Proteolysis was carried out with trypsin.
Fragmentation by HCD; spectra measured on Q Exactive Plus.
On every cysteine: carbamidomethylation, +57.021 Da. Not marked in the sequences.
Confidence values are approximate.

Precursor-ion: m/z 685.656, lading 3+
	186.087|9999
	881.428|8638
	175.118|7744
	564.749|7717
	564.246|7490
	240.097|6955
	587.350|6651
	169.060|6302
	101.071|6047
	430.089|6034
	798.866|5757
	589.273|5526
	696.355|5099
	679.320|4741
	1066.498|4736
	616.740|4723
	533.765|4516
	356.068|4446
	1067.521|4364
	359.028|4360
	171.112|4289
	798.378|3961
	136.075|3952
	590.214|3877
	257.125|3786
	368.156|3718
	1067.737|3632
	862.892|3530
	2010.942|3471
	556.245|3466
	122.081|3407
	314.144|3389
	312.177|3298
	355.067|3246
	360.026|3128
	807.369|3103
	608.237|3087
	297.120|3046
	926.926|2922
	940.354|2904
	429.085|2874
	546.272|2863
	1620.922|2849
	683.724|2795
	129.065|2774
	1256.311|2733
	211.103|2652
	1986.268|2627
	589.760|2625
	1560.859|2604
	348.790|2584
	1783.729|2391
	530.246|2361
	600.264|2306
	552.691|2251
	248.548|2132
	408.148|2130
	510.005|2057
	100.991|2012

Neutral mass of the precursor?
2053.946 Da, which is the difference m/z − 1.00728 multiplied by 3.

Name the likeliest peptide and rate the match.
GQQQQQYQGQGQGQQAHR
Posterior probability: 0.99

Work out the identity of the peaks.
{"b2": 186.087, "y8": 881.428, "y1": 175.118, "b2-NH3": 169.060, "imm(Q)": 101.071, "y14-NH3^2+": 798.866, "y11-NH3^2+": 589.273, "y6": 696.355, "y12^2+": 679.320, "y10": 1066.498, "y10^2+": 533.765, "imm(Y)": 136.075, "y15-NH3^2+": 862.892, "b3": 314.144, "y2": 312.177, "y14^2+": 807.369, "b3-NH3": 297.120, "y16-NH3^2+": 926.926}